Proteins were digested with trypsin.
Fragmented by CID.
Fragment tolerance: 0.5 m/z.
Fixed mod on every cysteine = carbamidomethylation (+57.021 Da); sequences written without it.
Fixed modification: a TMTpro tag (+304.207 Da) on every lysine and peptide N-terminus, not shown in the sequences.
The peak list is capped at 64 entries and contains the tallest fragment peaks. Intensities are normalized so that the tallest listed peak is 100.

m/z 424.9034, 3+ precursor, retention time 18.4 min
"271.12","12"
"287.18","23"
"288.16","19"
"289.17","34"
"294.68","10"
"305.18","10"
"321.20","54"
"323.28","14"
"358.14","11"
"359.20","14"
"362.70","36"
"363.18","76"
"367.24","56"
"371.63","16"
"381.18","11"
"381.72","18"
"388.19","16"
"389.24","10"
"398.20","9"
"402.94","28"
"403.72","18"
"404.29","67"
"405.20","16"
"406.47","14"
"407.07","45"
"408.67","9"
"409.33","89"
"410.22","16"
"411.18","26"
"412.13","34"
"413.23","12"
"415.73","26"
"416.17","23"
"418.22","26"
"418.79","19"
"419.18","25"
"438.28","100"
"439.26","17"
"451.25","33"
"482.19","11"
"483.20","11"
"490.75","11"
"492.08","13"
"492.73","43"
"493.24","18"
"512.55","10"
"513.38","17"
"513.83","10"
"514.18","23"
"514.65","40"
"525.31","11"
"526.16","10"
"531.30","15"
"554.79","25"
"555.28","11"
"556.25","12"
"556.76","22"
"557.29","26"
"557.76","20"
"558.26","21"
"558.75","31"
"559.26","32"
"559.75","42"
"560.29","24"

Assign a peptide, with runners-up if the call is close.
LISGGHDNR (90%)

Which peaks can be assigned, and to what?
404.29 y3
492.73 b7^2+
289.17 y2
418.22 b1
405.20 y3 iso1
531.30 b2

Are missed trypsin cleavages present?
None.